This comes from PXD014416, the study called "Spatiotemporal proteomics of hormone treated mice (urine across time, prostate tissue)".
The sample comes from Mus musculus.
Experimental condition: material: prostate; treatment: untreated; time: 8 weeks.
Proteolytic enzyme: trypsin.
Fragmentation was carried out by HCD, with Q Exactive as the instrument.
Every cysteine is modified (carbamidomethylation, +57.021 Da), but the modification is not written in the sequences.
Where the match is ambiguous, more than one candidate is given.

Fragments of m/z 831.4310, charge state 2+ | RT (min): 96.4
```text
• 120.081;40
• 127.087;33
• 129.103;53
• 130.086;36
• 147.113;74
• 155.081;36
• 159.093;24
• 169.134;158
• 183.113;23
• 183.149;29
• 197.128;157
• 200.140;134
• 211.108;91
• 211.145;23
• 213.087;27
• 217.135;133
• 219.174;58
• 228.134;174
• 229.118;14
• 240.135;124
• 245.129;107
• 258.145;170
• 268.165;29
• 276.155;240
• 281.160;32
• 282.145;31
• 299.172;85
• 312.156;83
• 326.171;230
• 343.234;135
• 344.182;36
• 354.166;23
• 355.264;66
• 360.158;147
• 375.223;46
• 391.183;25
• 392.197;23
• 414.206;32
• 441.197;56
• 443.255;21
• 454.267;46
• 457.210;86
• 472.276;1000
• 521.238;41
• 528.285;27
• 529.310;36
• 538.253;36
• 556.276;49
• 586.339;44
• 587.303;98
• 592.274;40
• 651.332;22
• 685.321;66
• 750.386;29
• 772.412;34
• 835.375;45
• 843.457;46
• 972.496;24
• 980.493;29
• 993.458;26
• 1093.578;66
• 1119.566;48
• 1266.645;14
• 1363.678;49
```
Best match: NLAPFFEAWGWPVK
Match confidence: 99%
Theoretical neutral mass: 1660.8402 Da | Error: +4.4 ppm | Explained intensity: 26% | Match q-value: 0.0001 | From protein: TRPM8 channel-associated factor 3 (Tcaf3, Q6QR59) | Neutral mass: 1660.847 Da | Stretches of unproven order: N1-L2, P12-V13
Explained peaks: 120.081 [immonium F], 129.103 [y1-H2O], 130.086 [y1-NH3], 147.113 [y1], 159.093 [immonium W], 200.140 [a2], 211.108 [b2-NH3], 228.134 [b2], 281.160 [b3-H2O], 282.145 [b3-NH3], 299.172 [b3], 343.234 [y3], 392.197 [int PFF], 521.238 [int PFFE], 529.310 [y4], 586.339 [y5], 592.274 [int PFFEA], 772.412 [y6], 843.457 [y7], 972.496 [y8], 1119.566 [y9], 1266.645 [y10], 1363.678 [y11]